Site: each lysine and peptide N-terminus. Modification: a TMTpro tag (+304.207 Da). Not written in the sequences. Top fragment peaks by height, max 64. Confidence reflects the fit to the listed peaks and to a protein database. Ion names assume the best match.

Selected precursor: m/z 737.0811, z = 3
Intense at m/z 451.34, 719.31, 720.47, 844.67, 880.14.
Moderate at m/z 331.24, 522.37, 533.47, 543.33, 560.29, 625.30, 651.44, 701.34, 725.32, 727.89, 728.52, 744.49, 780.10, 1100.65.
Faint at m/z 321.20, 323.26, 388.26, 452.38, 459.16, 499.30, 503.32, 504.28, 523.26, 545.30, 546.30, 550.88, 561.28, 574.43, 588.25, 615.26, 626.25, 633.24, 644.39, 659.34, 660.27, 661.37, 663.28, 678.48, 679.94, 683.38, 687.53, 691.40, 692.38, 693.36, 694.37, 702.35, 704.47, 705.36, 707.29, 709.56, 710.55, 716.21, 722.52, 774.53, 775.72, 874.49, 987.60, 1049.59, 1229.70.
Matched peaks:
451.34 → y1
522.37 → y2
651.44 → y3
722.52 → y4
874.49 → b5
987.60 → b6
1100.65 → b7
550.88 → b7^2
1229.70 → b8
615.26 → b8^2
679.94 → b9^2
744.49 → b10^2
780.10 → b11^2
844.67 → b12^2
880.14 → b13^2
504.28 → y2-18
546.30 → y7-18^2
659.34 → y9-18^2
452.38 → y1 M+1
523.26 → y2 M+1
Rank 1: LEQQALLEEEAEAK (99%)
Modifications: only the fixed ones | Precursor error: +3.6 ppm | Backbone bonds with an ion: 9 of 13 | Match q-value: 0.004 | Protein's organism: Drosophila melanogaster | Precursor neutral mass: 2208.221 Da

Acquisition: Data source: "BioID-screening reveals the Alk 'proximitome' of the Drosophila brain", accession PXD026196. Sample origin: Drosophila melanogaster. The peptides result from digestion with trypsin. Run on Orbitrap Fusion Lumos, fragmented with CID. Low-resolution MS/MS; allow 0.5 m/z on fragment masses.